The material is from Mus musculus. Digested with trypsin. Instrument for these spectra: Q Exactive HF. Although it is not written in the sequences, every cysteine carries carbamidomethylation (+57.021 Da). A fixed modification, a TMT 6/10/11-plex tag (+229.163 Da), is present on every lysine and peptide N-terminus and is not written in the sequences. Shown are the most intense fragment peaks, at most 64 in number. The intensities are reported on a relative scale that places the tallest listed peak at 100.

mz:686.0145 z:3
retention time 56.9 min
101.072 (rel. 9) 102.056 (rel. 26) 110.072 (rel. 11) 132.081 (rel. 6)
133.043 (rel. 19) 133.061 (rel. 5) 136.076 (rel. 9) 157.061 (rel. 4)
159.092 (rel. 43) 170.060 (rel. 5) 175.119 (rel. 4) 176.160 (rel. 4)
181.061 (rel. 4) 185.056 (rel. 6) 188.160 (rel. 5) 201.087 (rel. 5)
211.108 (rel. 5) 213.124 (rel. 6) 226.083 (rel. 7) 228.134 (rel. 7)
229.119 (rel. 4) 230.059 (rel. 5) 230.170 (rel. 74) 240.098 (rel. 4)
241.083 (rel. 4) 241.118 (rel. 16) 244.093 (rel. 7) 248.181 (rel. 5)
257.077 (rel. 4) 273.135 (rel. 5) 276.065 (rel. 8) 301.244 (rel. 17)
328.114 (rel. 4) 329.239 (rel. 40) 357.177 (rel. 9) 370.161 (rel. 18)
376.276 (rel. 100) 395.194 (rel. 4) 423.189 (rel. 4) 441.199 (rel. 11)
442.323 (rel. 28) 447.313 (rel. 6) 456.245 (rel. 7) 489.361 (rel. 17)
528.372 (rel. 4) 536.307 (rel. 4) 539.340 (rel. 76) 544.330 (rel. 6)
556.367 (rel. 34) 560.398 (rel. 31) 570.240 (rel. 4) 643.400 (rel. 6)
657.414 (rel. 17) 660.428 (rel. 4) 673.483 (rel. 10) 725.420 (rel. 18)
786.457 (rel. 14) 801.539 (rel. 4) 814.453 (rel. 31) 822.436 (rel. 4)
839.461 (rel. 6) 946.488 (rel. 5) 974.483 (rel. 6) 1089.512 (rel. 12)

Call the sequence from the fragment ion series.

Neutral mass 2055.022 Da (precursor m/z 686.0145, 3+).

y series, reading in from the C-terminus, initial value water plus a proton (19.018):
y1 376.276: +357.258 = K(+229.16)
y2 539.340: +163.064 = Y
y3 725.420: +186.080 = W
y4 839.461: +114.041 = N
Spacing between the final y ion and MH+: 1216.57 = a stretch that the mass alone does not identify

The b series is read from the N-terminus and starts from a proton (1.007):
b1 329.239: +328.232 = V with the terminal +229.16
b2 442.323: +113.084 = L/I
b3 556.367: +114.044 = N
b5 814.453: +258.086 = maybe E + E
b6 974.483: +160.030 = C(+57.02)
b7 1089.512: +115.029 = D

b 1089.512 plus y 839.461 differs from the neutral mass plus two protons by 128.06 = Q

That gives VLN(258.086 Da)CDQNWYK; these steps do not settle the rest. Mass does not tell L from I, so L stands for either.

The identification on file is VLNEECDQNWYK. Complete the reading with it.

258.086 = EE (calculated 258.085)
Total: 2055.014 Da calculated, 2055.022 Da from the precursor.

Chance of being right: 0.99
Fragment assignments: imm Q 101.07, imm E 102.06, imm C(cam) 133.04, imm Y 136.08, imm W 159.09, internal NE-18 226.08, internal LN 228.13, cleaved tag 230.17, internal NE 244.09, internal CD 276.07, a1 301.24, b1 329.24, internal LNE 357.18, y1 376.28, b2 442.32, a3 528.37, y2 539.34, b3 556.37, y3 725.42, a5 786.46, b5 814.45, y4-17 822.44, y4 839.46, a6 946.49, b6 974.48, b7 1089.51